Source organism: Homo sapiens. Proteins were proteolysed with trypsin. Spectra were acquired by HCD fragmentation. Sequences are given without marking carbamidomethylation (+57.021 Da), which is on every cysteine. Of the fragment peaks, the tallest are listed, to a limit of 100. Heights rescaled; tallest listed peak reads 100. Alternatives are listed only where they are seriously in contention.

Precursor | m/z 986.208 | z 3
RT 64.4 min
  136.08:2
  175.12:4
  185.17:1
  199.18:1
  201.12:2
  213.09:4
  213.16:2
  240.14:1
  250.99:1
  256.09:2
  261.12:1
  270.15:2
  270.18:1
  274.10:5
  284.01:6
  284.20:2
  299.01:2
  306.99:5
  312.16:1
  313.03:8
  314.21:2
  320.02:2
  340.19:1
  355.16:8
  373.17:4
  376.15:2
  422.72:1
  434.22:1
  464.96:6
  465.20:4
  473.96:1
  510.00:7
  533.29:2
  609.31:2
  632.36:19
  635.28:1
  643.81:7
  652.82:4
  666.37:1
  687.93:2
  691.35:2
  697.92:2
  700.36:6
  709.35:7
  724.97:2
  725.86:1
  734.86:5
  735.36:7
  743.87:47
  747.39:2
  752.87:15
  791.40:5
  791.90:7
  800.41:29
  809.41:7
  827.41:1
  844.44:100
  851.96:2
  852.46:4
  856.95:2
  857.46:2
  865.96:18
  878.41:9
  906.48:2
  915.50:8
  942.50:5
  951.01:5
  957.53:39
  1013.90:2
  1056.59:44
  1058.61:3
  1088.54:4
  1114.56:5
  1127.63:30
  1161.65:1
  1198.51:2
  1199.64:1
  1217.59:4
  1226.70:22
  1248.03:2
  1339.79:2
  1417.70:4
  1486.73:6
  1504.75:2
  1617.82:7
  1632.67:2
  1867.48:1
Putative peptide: DGTVFDSRPIESLSLIVAVIPDVVQMR (confident)
PTMs: none
Molecular formula: C131H218N34O41S
Monoisotopic mass: 2955.5739 Da
Explained intensity: 81%
Cleavages seen: 20 of 26
Order taken from the database: D1-T3, F5-D6, S7-R8, P9-I10, Q25-M26
Peak identities: y1+ = 175.12; y3+ = 434.22; y4+ = 533.29; y5+ = 632.36; y6+ = 747.39; y7+ = 844.44; y7++ = 422.72; y8+ = 957.53; y9+ = 1056.59; y10+ = 1127.63; y11+ = 1226.70; y12+ = 1339.79; b3+ = 274.10; b4+ = 373.17; b6+ = 635.28; b8+ = 878.41; b10+ = 1088.54; b11+ = 1217.59; b12++ = 652.82; b13+ = 1417.70; b13++ = 709.35; b14+ = 1504.75; b14++ = 752.87; b15+ = 1617.82; b15++ = 809.41; b16++ = 865.96; b17++ = 915.50; b18++ = 951.01; y7-NH3+ = 827.41; b3-H2O+ = 256.09; b4-H2O+ = 355.16; b12-H2O++ = 643.81; b13-H2O++ = 700.36; b14-H2O+ = 1486.73; b14-H2O++ = 743.87; b15-H2O++ = 800.41; b16-H2O++ = 856.95; b17-H2O++ = 906.48; b18-NH3++ = 942.50; internal-IV-CO = 185.17; internal-TV = 201.12; internal-PD = 213.09; internal-IV = 213.16; internal-VAV = 270.18; internal-IVA = 284.20; internal-PDV = 312.16; internal-LSL = 314.21; internal-PIE = 340.19